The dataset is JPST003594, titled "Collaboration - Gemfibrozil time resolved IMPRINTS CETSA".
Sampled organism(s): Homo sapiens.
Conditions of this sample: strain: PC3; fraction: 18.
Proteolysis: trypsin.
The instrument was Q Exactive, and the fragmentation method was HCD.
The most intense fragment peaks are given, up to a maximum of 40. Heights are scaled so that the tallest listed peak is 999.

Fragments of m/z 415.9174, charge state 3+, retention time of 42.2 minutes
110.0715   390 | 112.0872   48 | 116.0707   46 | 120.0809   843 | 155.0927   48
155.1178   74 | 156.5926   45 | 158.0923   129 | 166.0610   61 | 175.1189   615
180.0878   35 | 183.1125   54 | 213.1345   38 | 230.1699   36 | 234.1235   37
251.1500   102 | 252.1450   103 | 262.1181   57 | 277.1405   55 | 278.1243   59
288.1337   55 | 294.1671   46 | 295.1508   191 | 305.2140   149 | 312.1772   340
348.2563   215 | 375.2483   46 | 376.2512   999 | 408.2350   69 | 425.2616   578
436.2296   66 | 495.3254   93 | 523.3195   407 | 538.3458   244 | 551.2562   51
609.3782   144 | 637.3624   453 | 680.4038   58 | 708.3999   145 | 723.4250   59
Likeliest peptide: (+304.21)-AFNALIHR
Estimated confidence: near certain, 99%
Mods: a TMTpro tag on the N-terminus | Calculated monoisotopic mass: 1244.7314 Da | Matched intensity: 89% | Backbone bonds with an ion: 7 of 7 | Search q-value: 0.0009 | Cleavage: one end was not made by the enzyme | Order not shown by the fragments: none
Peak assignments: [(175.1189, "y1"), (312.1772, "y2"), (156.5926, "y2^2"), (425.2616, "y3"), (213.1345, "y3^2"), (538.3458, "y4"), (609.3782, "y5"), (723.4250, "y6"), (376.2512, "b1"), (523.3195, "b2"), (637.3624, "b3"), (708.3999, "b4"), (158.0923, "y1-NH3"), (294.1671, "y2-H2O"), (295.1508, "y2-NH3"), (408.2350, "y3-NH3"), (348.2563, "a1"), (495.3254, "a2"), (680.4038, "a4"), (234.1235, "int. FN-CO"), (251.1500, "int. IH"), (262.1181, "int. FN"), (110.0715, "Imm-H"), (112.0872, "Imm-R-NH3"), (120.0809, "Imm-F"), (305.2140, "whole tag")]